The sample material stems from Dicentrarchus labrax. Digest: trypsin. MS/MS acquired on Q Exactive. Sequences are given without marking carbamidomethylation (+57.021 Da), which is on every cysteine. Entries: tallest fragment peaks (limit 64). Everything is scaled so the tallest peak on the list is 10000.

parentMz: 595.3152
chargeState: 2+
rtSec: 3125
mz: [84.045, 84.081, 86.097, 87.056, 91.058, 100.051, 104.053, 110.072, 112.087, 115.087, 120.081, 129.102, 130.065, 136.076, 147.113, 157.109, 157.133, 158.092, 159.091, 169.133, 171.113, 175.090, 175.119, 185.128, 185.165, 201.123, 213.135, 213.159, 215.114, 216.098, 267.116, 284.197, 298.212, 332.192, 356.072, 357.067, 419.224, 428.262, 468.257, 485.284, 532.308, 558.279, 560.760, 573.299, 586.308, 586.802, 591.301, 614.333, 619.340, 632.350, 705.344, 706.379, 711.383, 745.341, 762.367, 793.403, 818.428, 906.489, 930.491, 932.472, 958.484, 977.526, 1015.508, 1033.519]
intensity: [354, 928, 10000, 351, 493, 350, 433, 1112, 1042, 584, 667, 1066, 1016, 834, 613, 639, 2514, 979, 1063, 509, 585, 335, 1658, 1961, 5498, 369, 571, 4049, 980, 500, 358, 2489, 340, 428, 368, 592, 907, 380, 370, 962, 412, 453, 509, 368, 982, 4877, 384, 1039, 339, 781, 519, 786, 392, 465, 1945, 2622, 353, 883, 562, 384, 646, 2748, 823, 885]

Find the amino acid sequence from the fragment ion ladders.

The precursor, m/z 595.3152 with charge state 2+, has neutral mass 1188.616 Da.

The y ladder begins at 19.018 (water plus a proton) and is read from the C-terminus:
y1 175.119: +156.101 = R
y(n) 428.262: +253.143 = perhaps P + R (order unknown)
y(n) 485.284: +57.022 = G
y(n) 632.350: +147.066 = F
y(n) 818.428: +186.078 = W
y(n) 932.472: +114.044 = N
y(n) 1033.519: +101.047 = T
Subtract the last y ion from the whole peptide (MH+): 156.10 = R

For the b series, read from the N-terminus and start from a proton (1.007):
b(n) 558.279: +557.272 = an unresolved gap
b(n) 705.344: +147.065 = F
b(n) 762.367: +57.023 = G
b(n) 958.484: +196.117 = perhaps P + V (order unknown)
b(n) 1015.508: +57.024 = G
MH+ minus water minus the last b ion: 156.10 = R

Sequence with mass gaps: RTNWFG{196.117}GR.

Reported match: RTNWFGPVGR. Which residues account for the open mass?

196.117 = PV (calculated 196.121)
Total: 1188.615 Da calculated, 1188.616 Da from the precursor.

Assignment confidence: very strong
Assignments: 586.802 = p-NH3²⁺ | 762.367 = b6 | 175.119 = y1 | 159.091 = imm(W) | 112.087 = imm(R-NH3) | 586.308 = p-H2O²⁺ | 215.114 = y2-NH3 | 158.092 = y1-NH3 | 485.284 = y5 | 1033.519 = y9 | 1015.508 = b9 | 632.350 = y6 | 120.081 = imm(F) | 958.484 = b8 | 157.109 = y1-H2O | 930.491 = a8 | 705.344 = b5 | 745.341 = b6-NH3 | 558.279 = b4 | 932.472 = y8 | 428.262 = y4 | 468.257 = y5-NH3 | 818.428 = y7 | 87.056 = imm(N)